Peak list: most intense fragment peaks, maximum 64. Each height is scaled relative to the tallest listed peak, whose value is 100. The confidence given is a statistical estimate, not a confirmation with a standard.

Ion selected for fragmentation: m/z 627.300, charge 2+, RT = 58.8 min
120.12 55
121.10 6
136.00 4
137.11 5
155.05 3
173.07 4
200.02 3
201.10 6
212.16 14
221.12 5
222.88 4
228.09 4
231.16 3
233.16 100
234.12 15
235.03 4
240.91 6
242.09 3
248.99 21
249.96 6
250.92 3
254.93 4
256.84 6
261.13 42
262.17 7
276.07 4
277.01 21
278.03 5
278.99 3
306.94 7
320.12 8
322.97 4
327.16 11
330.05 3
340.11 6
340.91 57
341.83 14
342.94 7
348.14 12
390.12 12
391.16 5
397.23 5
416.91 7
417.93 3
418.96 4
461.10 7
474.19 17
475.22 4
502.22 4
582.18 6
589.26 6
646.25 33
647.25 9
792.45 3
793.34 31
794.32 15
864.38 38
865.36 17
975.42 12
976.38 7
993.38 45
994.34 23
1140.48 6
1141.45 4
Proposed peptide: LFEAFGDFDGK(+8)
How sure: 0.99
PTMs: a heavy SILAC label on K11 | Elemental formula: C53[13C]6H80N10[15N]2O18 | Theoretical neutral mass: 1252.5856 Da | Intensity explained: 62% | Backbone bonds with an ion: 10 of 10 | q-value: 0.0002
Peak labels: y1 (155.05) | y2 (212.16) | y3 (327.16) | y4 (474.19) | y5 (589.26) | y6 (646.25) | y7 (793.34) | y7(2+) (397.23) | y8 (864.38) | y9 (993.38) | y10 (1140.48) | b2 (261.13) | b3 (390.12) | b4 (461.10) | y1-H2O (137.11) | y9-H2O (975.42) | a2 (233.16) | imm. F (120.12) | y4 isotope (475.22) | y7 isotope (794.32) | y8 isotope (865.36) | y9 isotope (994.34) | y10 isotope (1141.45)

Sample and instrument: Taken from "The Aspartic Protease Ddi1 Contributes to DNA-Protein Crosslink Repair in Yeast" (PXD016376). The sample under study is from Saccharomyces cerevisiae. The sample: material: chromatin fraction. Proteolysis was carried out with trypsin. MS/MS on Orbitrap Fusion, fragmentation by HCD. Fragment masses are of low resolution, good to about 0.5 m/z.